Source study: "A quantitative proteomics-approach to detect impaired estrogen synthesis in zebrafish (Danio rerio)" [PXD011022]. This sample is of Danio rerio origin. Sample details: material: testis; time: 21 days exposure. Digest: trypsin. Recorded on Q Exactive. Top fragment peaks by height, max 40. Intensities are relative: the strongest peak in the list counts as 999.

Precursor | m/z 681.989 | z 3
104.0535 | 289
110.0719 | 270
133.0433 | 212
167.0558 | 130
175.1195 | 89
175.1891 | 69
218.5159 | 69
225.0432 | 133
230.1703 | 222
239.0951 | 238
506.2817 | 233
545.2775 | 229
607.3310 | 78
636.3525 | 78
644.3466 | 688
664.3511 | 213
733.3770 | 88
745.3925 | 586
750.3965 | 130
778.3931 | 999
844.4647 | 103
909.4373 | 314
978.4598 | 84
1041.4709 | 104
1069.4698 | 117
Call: [+229.1629]-FETGNMC[+57.0215]MVTGGANLGR (confident, 99%)
Mods: a TMT 6/10/11-plex tag on the N-terminus and carbamidomethylation on C7
Calculated mass: 2042.9539 Da
Explained intensity: 77%
Bonds covered: 10 of 16
Precursor neutral mass: 2042.945 Da
Order taken from the database: F1-E2, G11-G16
Annotated peaks: 104.0535 = imm M, 133.0433 = imm C(cam), 175.1195 = y1, 230.1703 = cleaved tag, 506.2817 = b2, 607.3310 = b3, 636.3525 = a4, 644.3466 = y7, 664.3511 = b4, 745.3925 = y8, 750.3965 = a5, 778.3931 = b5, 844.4647 = y9, 909.4373 = b6, 1041.4709 = a7, 1069.4698 = b7